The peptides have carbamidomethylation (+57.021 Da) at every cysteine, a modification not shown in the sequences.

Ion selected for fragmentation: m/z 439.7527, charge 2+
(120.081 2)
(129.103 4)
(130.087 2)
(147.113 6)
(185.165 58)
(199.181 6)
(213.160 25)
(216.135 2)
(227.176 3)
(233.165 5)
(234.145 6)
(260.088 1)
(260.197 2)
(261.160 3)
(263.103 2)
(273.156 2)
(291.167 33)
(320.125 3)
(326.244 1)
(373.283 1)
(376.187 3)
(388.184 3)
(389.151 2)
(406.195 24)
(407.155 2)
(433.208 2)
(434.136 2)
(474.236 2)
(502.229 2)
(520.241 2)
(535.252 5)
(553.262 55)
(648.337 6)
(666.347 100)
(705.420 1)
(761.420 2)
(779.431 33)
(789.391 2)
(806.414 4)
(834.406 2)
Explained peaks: 147.113 [y1 +K]; 234.145 [y2 +S]; 291.167 [y3 +G]; 406.195 [y4 +D]; 553.262 [y5 +F]; 666.347 [y6 +I]; 779.431 [y7 +L]; 213.160 [b2 +VL]; 326.244 [b3 +I]; 129.103 [y1-H2O]; 130.087 [y1-NH3]; 216.135 [y2-H2O]; 273.156 [y3-H2O]; 388.184 [y4-H2O]; 535.252 [y5-H2O]; 648.337 [y6-H2O]; 761.420 [y7-H2O]; 185.165 [a2]; 199.181 [LI-CO internal]; 227.176 [LI internal]; 233.165 [IF-CO internal]; 260.088 [DGS internal]; 261.160 [IF internal]; 263.103 [FD internal]; 320.125 [FDG internal]; 376.187 [IFD internal]; 407.155 [FDGS internal]; 433.208 [IFDG internal]; 120.081 [F immonium]
Putative peptide: VLIFDGSK
Confidence: very strong, 99%
Other contenders: none
PTMs: none | Elemental formula: C41H67N9O12 | Matched intensity: 95% | Backbone bonds with an ion: 7 of 7 | Order not fixed by the main ion series: none

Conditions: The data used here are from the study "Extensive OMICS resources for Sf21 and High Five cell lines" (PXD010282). Species listed for the study: Spodoptera frugiperda and Trichoplusia ni. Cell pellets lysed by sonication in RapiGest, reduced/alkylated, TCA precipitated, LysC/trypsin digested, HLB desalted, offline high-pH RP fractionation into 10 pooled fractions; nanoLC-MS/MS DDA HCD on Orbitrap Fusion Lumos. Sample conditions: strain: High Five; material: cells; extract: tryptic peptides, high pH reversed-phase prefractionated; method: MaxQuant Andromeda peak list, HCD FTMS. The enzyme used for digestion was trypsin. The peak lists were processed by MaxQuant, which moves fragments of known charge to their 1+ m/z.